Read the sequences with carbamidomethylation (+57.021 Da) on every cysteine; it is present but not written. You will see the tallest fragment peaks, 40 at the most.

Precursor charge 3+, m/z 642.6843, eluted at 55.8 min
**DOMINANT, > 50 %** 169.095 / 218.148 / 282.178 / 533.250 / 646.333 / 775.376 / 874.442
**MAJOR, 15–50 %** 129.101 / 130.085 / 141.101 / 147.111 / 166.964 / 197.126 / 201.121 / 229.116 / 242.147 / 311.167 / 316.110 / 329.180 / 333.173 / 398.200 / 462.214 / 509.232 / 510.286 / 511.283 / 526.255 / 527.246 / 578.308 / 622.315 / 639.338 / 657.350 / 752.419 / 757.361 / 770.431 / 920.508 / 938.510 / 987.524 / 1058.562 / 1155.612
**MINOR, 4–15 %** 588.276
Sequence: QLSQSLLPAIVELAEDAK as its M+1 isotope
Confidence in the match: good, 90%
Molecular formula: C85H145N21O29
Matched intensity: 89%
Cleavages seen: 14 of 17
Neutral mass: 1925.031 Da (M+1 peak)
Interpreted peaks: 129.10 -> y1-H2O, 130.09 -> y1-NH3, 141.10 -> internal-PA-CO, 147.11 -> y1, 169.10 -> internal-PA, 201.12 -> y2-NH3, 218.15 -> y2, 229.12 -> internal-VE, 242.15 -> b2, 282.18 -> internal-LPA, 311.17 -> b3-H2O, 316.11 -> internal-AED, 329.18 -> b3, 333.17 -> y3, 462.21 -> y4, 510.29 -> internal-PAIVE, 526.26 -> b5-H2O, 527.25 -> b5-NH3, 533.25 -> y5, 578.31 -> y11²⁺, 639.34 -> b6-H2O, 646.33 -> y6, 657.35 -> b6, 752.42 -> b7-H2O, 757.36 -> y7-H2O, 770.43 -> b7, 775.38 -> y7, 874.44 -> y8, 920.51 -> b9-H2O, 987.52 -> y9, 1058.56 -> y10, 1155.61 -> y11

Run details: Derived from Homo sapiens. The digestion used trypsin. How were the ions fragmented? By HCD.